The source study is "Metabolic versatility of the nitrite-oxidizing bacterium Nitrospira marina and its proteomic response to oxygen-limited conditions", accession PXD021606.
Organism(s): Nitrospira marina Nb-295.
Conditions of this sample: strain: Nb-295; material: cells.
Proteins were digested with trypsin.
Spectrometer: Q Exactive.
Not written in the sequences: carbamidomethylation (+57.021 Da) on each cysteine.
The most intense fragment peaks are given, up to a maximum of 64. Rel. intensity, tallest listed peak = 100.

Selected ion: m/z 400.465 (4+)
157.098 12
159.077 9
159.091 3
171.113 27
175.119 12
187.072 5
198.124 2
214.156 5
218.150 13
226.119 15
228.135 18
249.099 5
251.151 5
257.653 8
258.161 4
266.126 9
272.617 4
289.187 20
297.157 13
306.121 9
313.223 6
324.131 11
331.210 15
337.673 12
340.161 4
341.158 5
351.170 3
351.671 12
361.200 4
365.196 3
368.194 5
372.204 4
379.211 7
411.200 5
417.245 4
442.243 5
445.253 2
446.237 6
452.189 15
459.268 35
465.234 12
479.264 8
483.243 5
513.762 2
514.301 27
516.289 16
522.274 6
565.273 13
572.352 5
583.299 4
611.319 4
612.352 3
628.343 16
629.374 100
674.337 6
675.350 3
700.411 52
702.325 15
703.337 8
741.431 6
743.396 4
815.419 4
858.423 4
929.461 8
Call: GVGEHQLHINPQAAK
ID confidence: weak
Competing matches: GVGEHQIHINPQAAK (weak)
I/L variants: identical fragment masses.
Precursor neutral mass: 1597.831 Da
Assigned peaks, assuming the first: b2 157.10; y2 218.15; y5^2+ 257.65; y3 289.19; y4 417.25; y5 514.30; y6-NH3 611.32; y6 628.34; y7 741.43; b8 858.42